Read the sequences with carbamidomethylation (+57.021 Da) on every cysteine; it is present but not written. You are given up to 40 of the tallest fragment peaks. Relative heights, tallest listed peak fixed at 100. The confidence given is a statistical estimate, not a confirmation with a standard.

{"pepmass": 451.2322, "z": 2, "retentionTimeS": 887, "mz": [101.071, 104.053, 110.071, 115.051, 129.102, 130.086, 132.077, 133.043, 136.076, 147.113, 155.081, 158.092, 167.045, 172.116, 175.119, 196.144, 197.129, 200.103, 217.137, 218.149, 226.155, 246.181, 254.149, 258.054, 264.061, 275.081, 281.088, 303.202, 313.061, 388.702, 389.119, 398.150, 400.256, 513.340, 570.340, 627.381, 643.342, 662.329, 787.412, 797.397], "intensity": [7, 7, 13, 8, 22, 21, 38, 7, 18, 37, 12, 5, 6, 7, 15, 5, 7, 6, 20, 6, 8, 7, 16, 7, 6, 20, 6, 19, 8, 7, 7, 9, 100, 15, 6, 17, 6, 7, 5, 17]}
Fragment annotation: y1-H2O+ = 129.102 | y1-NH3+ = 130.086 | imm(C(cam)) = 133.043 | y1+ = 147.113 | PG internal = 155.081 | y2+ = 246.181 | PGV internal = 254.149 | b2-NH3+ = 258.054 | b2+ = 275.081 | y3+ = 303.202 | b3+ = 389.119 | y4+ = 400.256 | y5+ = 513.340 | y6+ = 627.381 | y7+ = 787.412
Proposed peptide: NCNLPGVK
Match confidence: 0.99
Other contenders: none in contention
Modified residues: only the fixed ones; Chemical formula: C37H64N12O12S; Calculated monoisotopic mass: 900.4487 Da; Precursor error: +1.2 ppm; Matched intensity: 56%; Backbone bonds with an ion: 7 of 7; Species: Chlamydomonas reinhardtii; Residues the ladder does not order: none

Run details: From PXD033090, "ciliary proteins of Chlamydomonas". The sample is from Chlamydomonas reinhardtii. Sample details: strain: 21gr (CC-1690, mt+); genotype: wild type; material: cilia. The digestion used trypsin. Instrument: Q Exactive HF, HCD.